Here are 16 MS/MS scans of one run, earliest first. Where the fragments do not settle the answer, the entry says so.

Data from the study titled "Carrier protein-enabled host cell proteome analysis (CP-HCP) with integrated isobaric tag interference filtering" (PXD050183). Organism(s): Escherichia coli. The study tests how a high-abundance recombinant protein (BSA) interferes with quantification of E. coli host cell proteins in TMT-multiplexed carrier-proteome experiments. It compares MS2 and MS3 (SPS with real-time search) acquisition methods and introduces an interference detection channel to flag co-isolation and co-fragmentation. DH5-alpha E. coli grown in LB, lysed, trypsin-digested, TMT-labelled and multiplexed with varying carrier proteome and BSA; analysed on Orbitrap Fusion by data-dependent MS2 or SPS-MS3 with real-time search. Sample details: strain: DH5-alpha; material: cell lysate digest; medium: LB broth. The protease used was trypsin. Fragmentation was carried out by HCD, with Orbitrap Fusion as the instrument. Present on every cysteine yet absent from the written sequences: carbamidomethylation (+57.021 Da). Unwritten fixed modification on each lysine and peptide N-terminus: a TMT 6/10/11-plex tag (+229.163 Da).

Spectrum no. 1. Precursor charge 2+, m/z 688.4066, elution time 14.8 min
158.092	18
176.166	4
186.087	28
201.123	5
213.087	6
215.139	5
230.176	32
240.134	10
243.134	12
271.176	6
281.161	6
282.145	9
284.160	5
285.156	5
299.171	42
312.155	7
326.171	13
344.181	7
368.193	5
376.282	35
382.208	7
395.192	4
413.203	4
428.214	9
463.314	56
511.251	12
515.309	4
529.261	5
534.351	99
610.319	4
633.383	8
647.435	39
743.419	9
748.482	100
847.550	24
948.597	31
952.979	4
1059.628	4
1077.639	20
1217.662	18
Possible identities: none found

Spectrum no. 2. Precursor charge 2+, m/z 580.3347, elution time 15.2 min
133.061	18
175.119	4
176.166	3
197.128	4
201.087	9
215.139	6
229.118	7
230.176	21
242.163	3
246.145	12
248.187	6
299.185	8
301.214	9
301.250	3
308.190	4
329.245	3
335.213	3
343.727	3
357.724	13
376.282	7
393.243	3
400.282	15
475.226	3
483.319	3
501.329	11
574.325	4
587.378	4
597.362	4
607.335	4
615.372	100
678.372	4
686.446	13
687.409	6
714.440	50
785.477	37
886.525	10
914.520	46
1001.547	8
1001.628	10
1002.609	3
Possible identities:
1) AVTNVAELN, almost certain, 99%
Peptide ends: one end was not made by the enzyme
Fragment matches: b4 (615.372), b5 (714.440), b7 (914.520), b6 (785.477), y1 (133.061), b2 (400.282), a5 (686.446), y2 (246.145), b3 (501.329), a7 (886.525), internal AE (201.087), b1 (301.214), y2-NH3 (229.118), b4-H2O (597.362), a4 (587.378), b3-H2O (483.319)

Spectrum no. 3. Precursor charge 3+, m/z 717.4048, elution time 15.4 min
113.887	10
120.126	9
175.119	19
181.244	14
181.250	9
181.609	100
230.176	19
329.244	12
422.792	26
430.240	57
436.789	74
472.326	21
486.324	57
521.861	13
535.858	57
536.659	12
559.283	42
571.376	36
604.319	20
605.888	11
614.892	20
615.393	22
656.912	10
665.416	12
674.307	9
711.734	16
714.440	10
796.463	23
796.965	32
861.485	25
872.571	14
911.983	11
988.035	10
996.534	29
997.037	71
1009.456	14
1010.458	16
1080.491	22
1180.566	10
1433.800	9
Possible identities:
1) VKGEVVASTFDEPASR, almost certain, 99%
Peptide ends: one end was not made by the enzyme
Fragment matches: b4²⁺ (436.789), b5²⁺ (486.324), b6²⁺ (535.858), y4 (430.240), y5 (559.283), b7²⁺ (571.376), b11²⁺ M+1 (796.965), b11²⁺ (796.463), y10 (1080.491), b8²⁺ M+1 (615.393), b8²⁺ (614.892), y1 (175.119), prec-NH3³⁺ (711.734), y9 M+1 (1010.458), y9 (1009.456), b4 (872.571), b9²⁺ (665.416), b1 (329.244), b8-H2O²⁺ (605.888), b9-NH3²⁺ (656.912), y6 (674.307)

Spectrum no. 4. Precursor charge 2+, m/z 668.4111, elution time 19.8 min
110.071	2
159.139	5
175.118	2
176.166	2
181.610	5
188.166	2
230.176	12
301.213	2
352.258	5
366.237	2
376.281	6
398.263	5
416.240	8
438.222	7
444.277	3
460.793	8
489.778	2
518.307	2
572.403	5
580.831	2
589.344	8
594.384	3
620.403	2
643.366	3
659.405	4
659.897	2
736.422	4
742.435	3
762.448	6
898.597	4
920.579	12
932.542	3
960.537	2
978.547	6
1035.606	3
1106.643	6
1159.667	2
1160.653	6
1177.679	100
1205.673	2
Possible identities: none found

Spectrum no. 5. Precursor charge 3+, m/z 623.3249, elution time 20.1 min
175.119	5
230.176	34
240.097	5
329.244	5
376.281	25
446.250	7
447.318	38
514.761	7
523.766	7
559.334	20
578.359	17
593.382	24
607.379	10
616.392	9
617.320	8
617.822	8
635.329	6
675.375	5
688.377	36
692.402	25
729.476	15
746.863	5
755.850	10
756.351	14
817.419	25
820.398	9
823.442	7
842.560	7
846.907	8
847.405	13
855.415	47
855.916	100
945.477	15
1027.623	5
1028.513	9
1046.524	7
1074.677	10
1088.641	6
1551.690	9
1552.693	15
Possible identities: unassigned

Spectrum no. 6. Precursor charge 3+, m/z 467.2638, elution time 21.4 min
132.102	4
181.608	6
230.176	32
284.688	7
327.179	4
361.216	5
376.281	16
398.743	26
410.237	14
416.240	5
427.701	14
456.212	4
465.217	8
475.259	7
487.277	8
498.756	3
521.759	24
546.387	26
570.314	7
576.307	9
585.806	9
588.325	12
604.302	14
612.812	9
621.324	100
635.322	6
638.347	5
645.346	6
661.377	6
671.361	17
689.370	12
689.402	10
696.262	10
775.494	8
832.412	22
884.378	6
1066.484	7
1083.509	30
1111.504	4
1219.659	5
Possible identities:
1) MNELDGIK plus a sodium ion in place of a proton (+21.982 Da), site not determined, highly likely, 90%
Fragment matches: y3 (546.387), y5²⁺ (398.743), y1 (376.281), b3 (604.302), a3 (576.307), b2 (475.259), b1 (361.216)

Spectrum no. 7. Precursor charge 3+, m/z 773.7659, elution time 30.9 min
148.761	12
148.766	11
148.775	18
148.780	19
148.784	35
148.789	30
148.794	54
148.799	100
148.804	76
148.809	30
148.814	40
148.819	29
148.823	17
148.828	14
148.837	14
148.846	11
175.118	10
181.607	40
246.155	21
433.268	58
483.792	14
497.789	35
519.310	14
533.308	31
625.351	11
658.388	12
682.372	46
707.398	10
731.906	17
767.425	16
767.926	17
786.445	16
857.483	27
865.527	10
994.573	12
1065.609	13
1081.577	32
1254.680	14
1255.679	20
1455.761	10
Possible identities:
1) KYDEAPSNVAQAVIEAR, almost certain, 99%
Peptide ends: one end was not made by the enzyme
Fragment matches: b3²⁺ (433.268), b8²⁺ (682.372), b4²⁺ (497.789), b5²⁺ (533.308), y8 (857.483), y2 (246.155), y12 M+1 (1255.679), b10²⁺ M+1 (767.926), b9²⁺ (731.906), b10²⁺ (767.425), y7 (786.445), y12 (1254.680), b5 (1065.609), b4 (994.573), y6 (658.388), b7²⁺ (625.351), b3 (865.527), y1 (175.118)

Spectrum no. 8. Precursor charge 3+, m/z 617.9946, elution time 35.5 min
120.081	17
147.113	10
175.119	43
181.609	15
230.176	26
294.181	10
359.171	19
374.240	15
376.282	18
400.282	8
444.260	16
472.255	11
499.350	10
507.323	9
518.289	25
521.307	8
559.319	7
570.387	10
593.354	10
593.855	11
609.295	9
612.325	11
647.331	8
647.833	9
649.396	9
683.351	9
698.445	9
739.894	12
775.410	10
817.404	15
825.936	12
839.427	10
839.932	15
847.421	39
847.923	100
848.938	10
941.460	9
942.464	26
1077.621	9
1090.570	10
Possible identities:
1) GLVAQVTDEEALAER, carrying a sodium ion in place of a proton (+21.982 Da) at an undetermined site, highly likely, 90%
Fragment matches: y1 (175.119), y7 (817.404), prec-NH3³⁺ (612.325), b3 (499.350), b4 (570.387), b5 (698.445), b2 (400.282), y5 (559.319)

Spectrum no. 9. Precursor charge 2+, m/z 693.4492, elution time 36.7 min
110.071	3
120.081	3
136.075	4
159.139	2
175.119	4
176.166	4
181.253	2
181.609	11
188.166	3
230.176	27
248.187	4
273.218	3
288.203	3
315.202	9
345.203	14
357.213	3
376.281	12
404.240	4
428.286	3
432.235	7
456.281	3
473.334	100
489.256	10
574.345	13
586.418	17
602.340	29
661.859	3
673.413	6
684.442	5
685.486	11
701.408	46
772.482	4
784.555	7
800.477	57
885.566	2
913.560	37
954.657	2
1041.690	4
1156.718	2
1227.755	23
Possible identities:
1) DSGLVVIPK, almost certain, 99%
Peptide ends: one end was not made by the enzyme
Fragment matches: y2 (473.334), b6 (800.477), b5 (701.408), b7 (913.560), b4 (602.340), y3 (586.418), b1 (345.203), a4 (574.345), y1 (376.281), y4 (685.486), b3 (489.256), y5 (784.555), b2 (432.235), a5 (673.413), prec-H2O²⁺ (684.442), y8 (1041.690), a2 (404.240), a6 (772.482), y7 (954.657), a7 (885.566)

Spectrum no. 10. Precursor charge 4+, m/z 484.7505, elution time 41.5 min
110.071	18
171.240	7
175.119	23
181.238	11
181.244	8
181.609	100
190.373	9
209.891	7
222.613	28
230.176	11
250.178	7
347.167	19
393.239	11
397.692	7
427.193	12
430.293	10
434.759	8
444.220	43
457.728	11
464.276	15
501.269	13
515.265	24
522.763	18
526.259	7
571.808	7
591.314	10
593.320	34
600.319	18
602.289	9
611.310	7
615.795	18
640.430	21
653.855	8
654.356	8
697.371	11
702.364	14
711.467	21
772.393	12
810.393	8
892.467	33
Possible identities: no reliable match

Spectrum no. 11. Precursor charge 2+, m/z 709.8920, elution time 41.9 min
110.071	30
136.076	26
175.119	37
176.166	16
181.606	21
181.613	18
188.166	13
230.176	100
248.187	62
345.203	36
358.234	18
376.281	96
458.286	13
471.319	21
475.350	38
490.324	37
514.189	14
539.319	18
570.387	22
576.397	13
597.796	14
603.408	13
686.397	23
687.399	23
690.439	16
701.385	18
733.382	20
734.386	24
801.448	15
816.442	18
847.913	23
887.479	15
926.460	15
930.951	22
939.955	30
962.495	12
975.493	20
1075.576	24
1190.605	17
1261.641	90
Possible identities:
1) DLIDEAASSIR, about even, 60%
Fragment matches: y1 (175.119), b1 (345.203), b4 (686.397), y7 (733.382), prec-NH3²⁺ (701.385), b2 (458.286)

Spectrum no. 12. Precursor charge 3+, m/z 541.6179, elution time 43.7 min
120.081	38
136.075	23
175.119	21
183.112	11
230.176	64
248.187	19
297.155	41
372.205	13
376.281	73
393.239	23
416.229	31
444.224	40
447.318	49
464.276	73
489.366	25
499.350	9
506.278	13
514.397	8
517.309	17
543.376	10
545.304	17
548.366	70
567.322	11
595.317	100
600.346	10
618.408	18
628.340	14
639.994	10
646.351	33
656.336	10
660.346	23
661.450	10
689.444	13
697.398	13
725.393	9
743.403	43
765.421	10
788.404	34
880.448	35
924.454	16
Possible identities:
1) YAMIGDPTGALT[Formyl]R, about even, 50%
2) YAMIGDPT[Formyl]GALTR, about even, 40%
Fragment matches, taking the likeliest candidate: b3 (595.317), b2 (464.276), y7 (743.403), b6 (880.448), y6 (646.351), b1 (393.239), imm. Y (136.075), y1 (175.119), y5 (545.304), y6-H2O (628.340), y7²⁺ (372.205), a3 (567.322), b5 (765.421), y7-H2O (725.393)

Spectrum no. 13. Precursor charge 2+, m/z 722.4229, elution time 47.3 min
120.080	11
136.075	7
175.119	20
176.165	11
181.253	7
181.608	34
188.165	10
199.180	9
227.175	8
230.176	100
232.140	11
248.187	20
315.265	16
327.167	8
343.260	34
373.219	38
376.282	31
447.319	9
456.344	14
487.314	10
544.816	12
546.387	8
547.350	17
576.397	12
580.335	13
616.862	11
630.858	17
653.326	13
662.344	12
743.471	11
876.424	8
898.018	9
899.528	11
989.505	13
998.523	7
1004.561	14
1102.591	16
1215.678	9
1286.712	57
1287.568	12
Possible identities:
1) LILSQLGEEGR, about even, 50%
Fragment matches: b1 (343.260), y1 (175.119), a1 (315.265), b2 (456.344), y2 (232.140)

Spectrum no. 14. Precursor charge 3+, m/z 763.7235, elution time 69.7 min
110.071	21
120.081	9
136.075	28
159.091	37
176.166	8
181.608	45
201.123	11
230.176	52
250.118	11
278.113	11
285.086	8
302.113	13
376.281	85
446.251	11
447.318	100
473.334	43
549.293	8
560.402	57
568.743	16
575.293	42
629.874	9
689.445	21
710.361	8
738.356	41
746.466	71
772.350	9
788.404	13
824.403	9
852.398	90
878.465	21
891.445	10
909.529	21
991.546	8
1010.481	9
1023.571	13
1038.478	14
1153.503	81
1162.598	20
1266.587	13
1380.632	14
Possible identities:
1) SEEYNWDLNYGEIAK, almost certain, 99%
Peptide ends: one end was not made by the enzyme
Fragment matches: y2 (447.318), b5 (852.398), y1 (376.281), b7 (1153.503), y5 (746.466), y3 (560.402), b3 (575.293), b4 (738.356), imm. W (159.091), imm. Y (136.075), y4 (689.445), y6 (909.529), b6 (1038.478), b9 (1380.632), internal WD (302.113), b8 (1266.587), y7 (1023.571), internal YN (278.113), b2 (446.251), internal YN-CO (250.118), a5 (824.403), a6 (1010.481), a4 (710.361)

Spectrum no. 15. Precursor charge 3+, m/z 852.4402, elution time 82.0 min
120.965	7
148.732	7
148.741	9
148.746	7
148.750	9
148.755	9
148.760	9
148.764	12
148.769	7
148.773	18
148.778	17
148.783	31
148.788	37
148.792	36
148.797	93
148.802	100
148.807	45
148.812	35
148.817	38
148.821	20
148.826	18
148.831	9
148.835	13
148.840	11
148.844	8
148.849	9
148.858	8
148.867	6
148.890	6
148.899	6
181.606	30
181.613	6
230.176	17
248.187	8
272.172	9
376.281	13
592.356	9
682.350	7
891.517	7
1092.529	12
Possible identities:
1) YTMGPSPEPNM[Oxidation]TILWSEK, about even, 55%
Fragment matches: y1 (376.281), b8 (1092.529), y3 (592.356), y5 (891.517), b4 (682.350)

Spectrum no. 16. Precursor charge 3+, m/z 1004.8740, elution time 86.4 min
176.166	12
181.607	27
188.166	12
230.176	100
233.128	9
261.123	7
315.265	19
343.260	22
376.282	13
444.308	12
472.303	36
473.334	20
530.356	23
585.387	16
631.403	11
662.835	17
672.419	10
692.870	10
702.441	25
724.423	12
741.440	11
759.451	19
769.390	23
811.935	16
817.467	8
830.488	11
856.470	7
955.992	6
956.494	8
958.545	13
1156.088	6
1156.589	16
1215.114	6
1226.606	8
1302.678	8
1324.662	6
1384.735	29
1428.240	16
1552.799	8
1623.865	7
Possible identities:
1) IETMLGMAPNTLKMGIM[Oxidation]DEERR as its M+2 isotope, less likely, 30%
2) IETMLGMAPNTLKM[Oxidation]GIMDEERR as its M+2 isotope, less likely, 20%
3) IETMLGM[Oxidation]APNTLKMGIMDEERR as its M+2 isotope, less likely, 5%
Fragment matches, taking the likeliest candidate: b2 (472.303), b1 (343.260), a1 (315.265), y11²⁺ (811.935), a2 (444.308), b5 (817.467), b6-H2O (856.470)